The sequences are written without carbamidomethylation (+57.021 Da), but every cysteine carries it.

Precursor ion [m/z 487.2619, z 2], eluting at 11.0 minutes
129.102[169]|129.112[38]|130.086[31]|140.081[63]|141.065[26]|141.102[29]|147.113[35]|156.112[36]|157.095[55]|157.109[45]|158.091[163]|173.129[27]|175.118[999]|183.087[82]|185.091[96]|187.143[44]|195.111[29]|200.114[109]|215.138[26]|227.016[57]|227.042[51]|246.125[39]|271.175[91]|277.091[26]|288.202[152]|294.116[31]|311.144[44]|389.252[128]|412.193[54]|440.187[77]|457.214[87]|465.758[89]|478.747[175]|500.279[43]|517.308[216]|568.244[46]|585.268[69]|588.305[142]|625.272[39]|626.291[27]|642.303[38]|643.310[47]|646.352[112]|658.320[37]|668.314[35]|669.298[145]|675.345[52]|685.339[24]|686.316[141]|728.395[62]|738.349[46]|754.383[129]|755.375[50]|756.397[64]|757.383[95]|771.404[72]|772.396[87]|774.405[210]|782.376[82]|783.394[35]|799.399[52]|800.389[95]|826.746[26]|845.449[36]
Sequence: (carb)-RQEQTLR (90%)
Modified residues: carbamylation on the N-terminus
Molecular formula: C38H68N16O14
Error: -0.9 ppm
Explained intensity: 64%
Observed mass: 972.509 Da
Order not shown by the fragments: none
Fragment assignments: 129.11 is imm. R | 157.11 is y1-H2O | 158.09 is y1-NH3 | 175.12 is y1 | 187.14 is int TL-CO | 200.11 is b1 | 215.14 is int TL | 271.18 is y2-NH3 | 288.20 is y2 | 311.14 is b2-NH3 | 389.25 is y3 | 440.19 is b3-NH3 | 457.21 is b3 | 478.75 is parent-NH3²⁺ | 500.28 is y4-NH3 | 517.31 is y4 | 568.24 is b4-NH3 | 585.27 is b4 | 646.35 is y5 | 668.31 is b5-H2O | 669.30 is b5-NH3 | 686.32 is b5 | 756.40 is y6-H2O | 757.38 is y6-NH3 | 771.40 is a6 | 774.41 is y6 | 782.38 is b6-NH3 | 799.40 is b6

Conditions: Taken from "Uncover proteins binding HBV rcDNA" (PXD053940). Taxon: Homo sapiens. Protein digestion was performed with trypsin. Spectra were acquired by HCD fragmentation; the instrument was Orbitrap Exploris 480.